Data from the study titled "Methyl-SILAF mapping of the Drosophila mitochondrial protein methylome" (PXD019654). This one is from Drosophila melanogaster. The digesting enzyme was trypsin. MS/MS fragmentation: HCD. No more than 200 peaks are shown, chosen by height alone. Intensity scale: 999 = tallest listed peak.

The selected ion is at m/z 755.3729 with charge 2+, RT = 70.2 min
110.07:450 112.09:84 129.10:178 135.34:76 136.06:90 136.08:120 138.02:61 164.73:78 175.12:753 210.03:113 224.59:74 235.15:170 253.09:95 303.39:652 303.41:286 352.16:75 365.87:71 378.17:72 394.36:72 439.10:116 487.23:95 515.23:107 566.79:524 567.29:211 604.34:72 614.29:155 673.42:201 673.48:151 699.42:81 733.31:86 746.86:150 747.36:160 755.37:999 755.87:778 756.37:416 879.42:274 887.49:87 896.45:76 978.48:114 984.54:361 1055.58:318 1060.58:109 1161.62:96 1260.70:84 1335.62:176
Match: YVDHVYEC(cam)LRR (98%)
Formula: C66H100N20O19S
Precursor mass error: +7.8 ppm
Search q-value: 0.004
Organism: Drosophila melanogaster
Neutral mass: 1508.731 Da
Fragment assignments: 755.37 parent(2+), 755.87 parent(2+) isotope, 175.12 y1, 566.79 y8(2+), 110.07 imm(H), 756.37 parent(2+) 2nd isotope, 879.42 y6-NH3, 567.29 y8(2+) isotope, 1335.62 b10, 235.15 a2, 747.36 parent-NH3(2+) isotope, 614.29 b5, 746.86 parent-NH3(2+), 136.08 imm(Y), 978.48 y7-NH3, 515.23 b4, 487.23 a4, 253.09 int DH, 112.09 imm(R-NH3), 896.45 y6, 352.16 int VDH, 378.17 b3, 604.34 y4